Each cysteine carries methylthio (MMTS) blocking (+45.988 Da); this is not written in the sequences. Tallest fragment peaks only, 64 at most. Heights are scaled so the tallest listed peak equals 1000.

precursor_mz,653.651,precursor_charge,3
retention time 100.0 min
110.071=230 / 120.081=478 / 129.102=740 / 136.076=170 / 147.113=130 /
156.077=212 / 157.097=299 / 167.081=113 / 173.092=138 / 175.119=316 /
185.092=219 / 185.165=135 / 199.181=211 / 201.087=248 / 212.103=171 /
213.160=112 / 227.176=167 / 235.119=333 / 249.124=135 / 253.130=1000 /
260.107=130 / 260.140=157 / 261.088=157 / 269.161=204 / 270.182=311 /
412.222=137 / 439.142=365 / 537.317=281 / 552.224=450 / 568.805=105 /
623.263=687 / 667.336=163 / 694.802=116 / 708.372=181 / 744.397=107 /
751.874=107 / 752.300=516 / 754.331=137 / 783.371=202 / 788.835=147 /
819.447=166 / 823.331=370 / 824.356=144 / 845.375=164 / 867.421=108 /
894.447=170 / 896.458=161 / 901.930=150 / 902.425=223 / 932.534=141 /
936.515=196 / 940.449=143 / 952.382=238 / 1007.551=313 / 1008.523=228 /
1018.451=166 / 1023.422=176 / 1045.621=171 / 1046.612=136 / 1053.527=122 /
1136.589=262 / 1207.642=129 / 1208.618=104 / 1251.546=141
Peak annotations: 175.119 y1 +R | 439.142 y3 +CD | 552.224 y4 +L | 623.263 y5 +A | 752.300 y6 +E | 823.331 y7 +A | 952.382 y8 +E | 1023.422 y9 +A | 1251.546 y11 +DL | 694.802 y12 2+ +H | 788.835 y14 2+ +ST | 845.375 y15 2+ +L | 901.930 y16 2+ +L | 157.097 b2 +GV | 270.182 b3 +L | 412.222 b8 2+ | 936.515 b9 +L | 1007.551 b10 +A | 1136.589 b11 +E | 568.805 b11 2+ | 1207.642 b12 +A | 129.102 a2 | 173.092 int. AE-CO | 185.165 int. VL-CO | 199.181 int. LL-CO | 201.087 int. AE | 213.160 int. VL | 227.176 int. LL | 110.071 imm. H | 902.425 y16 2+ iso1
Peptide candidates:
1) GVLLSTHDLAEAEALCDR | 0.99
Formula: C81H135N23O29S2 | Monoisotopic mass: 1957.9237 Da | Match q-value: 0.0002 | Order taken from the database: G1-V2, S5-T6, C16-D17

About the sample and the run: Species of origin: Rattus norvegicus. enzyme=trypsin. Tandem mass spectra were obtained on Orbitrap Exploris 480 by means of HCD fragmentation.